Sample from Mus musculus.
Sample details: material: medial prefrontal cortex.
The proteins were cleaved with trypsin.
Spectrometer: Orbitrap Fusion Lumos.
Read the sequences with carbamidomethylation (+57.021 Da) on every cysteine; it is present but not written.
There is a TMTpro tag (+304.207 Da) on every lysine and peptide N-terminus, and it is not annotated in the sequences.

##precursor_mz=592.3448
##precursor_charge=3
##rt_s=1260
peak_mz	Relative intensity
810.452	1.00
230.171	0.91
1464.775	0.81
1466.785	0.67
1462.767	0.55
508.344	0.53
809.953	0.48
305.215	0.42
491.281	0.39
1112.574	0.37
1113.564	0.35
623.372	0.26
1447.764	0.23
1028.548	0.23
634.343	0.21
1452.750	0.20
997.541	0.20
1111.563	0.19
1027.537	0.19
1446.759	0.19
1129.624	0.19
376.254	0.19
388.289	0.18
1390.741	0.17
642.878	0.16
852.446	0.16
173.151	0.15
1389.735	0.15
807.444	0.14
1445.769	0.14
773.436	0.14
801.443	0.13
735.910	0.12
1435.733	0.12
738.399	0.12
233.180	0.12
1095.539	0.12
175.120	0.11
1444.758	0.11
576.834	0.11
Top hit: ADKNDDGK 0.99
Mods: only the fixed ones | Error: +4.7 ppm | Explained intensity: 23% | Backbone bonds with an ion: 6 of 7 | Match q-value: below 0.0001
Fragment matches:
508.344 y2
623.372 y3
738.399 y4
852.446 y5
642.878 y6²⁺
376.254 b1
491.281 b2
576.834 b5²⁺
634.343 b6²⁺
305.215 whole tag